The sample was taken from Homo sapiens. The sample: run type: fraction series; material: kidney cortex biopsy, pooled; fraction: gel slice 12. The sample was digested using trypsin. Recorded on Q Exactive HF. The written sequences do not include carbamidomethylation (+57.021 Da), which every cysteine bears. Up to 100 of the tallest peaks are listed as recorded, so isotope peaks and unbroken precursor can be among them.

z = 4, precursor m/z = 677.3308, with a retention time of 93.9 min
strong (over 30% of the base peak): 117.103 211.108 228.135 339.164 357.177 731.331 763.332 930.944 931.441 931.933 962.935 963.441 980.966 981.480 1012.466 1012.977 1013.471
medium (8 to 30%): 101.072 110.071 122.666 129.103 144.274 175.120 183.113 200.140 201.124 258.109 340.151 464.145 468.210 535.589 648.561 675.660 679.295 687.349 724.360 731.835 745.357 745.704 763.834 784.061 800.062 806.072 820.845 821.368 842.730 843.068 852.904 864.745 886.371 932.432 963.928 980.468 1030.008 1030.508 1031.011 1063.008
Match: VQEVQVVGVKDDRM[Oxidation]GEEICACIR
P(correct): 0.90
Next best: none
Mods: oxidation on M14
Formula: C110H188N34O39S3
Precursor mass error: +0.2 ppm
Stretches of unproven order: V1-Q2, V4-V6, G8-K10, D12-I18, C19-I22
Peak identities:
101.072	Q immonium
175.120	y_1
200.140	a_2
211.108	b_2-NH3
228.135	b_2
339.164	b_3-H2O
340.151	y_5++
357.177	b_3
679.295	y_5
731.331	y_12-CH4SO++
731.835	y_12-CH4SO++ iso1
763.332	y_12++
763.834	y_12++ iso1
784.061	y_20+++
820.845	y_13++
930.944	y_16-CH4SO++
931.441	y_16-CH4SO++ iso1
962.935	y_16++
963.441	y_16++ iso1
980.468	y_17-CH4SO++
1012.466	y_17++